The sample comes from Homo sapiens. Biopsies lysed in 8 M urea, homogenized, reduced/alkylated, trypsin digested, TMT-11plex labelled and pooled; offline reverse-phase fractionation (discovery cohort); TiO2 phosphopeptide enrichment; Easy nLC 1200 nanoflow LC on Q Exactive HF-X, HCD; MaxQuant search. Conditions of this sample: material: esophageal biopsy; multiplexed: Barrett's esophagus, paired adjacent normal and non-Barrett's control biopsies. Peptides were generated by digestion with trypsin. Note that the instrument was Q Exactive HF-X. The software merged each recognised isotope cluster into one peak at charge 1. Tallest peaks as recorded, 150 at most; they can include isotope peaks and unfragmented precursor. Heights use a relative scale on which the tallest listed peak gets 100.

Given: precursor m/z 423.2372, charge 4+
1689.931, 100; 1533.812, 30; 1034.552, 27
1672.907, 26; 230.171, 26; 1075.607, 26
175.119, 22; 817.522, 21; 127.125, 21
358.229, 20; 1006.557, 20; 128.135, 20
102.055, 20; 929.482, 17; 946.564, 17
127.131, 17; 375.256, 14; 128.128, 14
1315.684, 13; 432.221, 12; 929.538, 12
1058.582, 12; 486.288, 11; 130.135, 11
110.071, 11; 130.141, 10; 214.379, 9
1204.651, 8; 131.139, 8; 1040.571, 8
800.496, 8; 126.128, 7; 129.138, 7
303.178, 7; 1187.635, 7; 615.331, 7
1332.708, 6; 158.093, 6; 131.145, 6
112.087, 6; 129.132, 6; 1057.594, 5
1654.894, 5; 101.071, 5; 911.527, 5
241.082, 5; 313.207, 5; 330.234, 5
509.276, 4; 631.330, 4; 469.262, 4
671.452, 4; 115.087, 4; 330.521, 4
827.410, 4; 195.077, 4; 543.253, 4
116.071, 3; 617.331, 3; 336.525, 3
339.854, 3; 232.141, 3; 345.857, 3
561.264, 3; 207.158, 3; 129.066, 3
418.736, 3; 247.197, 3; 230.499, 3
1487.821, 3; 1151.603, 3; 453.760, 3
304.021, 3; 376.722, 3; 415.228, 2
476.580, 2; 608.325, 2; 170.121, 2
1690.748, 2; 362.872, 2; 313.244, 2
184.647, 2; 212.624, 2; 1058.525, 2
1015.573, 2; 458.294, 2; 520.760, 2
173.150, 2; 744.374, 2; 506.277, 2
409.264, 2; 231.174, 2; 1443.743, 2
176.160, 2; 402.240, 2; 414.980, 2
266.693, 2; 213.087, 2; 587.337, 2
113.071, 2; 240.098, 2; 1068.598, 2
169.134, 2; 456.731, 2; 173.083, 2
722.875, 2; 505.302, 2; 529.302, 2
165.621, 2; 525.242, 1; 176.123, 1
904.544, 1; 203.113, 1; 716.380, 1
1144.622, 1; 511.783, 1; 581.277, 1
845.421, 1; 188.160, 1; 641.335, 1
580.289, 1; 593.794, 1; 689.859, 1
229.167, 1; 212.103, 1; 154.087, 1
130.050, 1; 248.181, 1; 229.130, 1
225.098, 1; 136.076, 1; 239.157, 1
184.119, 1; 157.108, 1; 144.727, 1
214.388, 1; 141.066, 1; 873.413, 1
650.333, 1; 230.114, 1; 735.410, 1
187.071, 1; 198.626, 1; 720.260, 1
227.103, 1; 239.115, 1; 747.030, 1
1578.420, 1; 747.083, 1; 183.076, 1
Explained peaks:
1689.931: prec
230.171: cleaved tag
1075.607: y6
175.119: y1
817.522: y4
127.125: reporter
358.229: b1
128.135: reporter
102.055: E immonium
946.564: y5
127.131: reporter
128.128: reporter
1315.684: y8-NH3
929.538: y5-NH3
1058.582: y6-NH3
486.288: b2
130.135: reporter
130.141: reporter
1204.651: y7
131.139: reporter
800.496: y4-NH3
126.128: reporter
129.138: reporter
615.331: b3
1332.708: y8
158.093: y1-NH3
131.145: reporter
112.087: R-NH3 immonium
129.132: reporter
1057.594: y6-H2O
101.071: Q immonium
330.234: a1
469.262: b2-NH3
671.452: y3-NH3
418.736: prec-H2O^4
458.294: a2
744.374: b4
409.264: y4^2
231.174: cleaved tag+i
266.693: y2^2
587.337: a3
529.302: y6-H2O^2
176.123: y1+i
716.380: a4
845.421: a5
157.108: y1-H2O
873.413: b5
ID: (+229.16)-QQEEEERK(+229.16)R (99%)
PTMs: a TMT 6/10/11-plex tag on the N-terminus and a TMT 6/10/11-plex tag on K8; Formula: C64[13C]8H122N20[15N]2O24; Error: -0.9 ppm; Share of listed intensity explained: 58%; Protein's organism: Homo sapiens; Neutral mass: 1688.920 Da; Order not fixed by the main ion series: E6-R7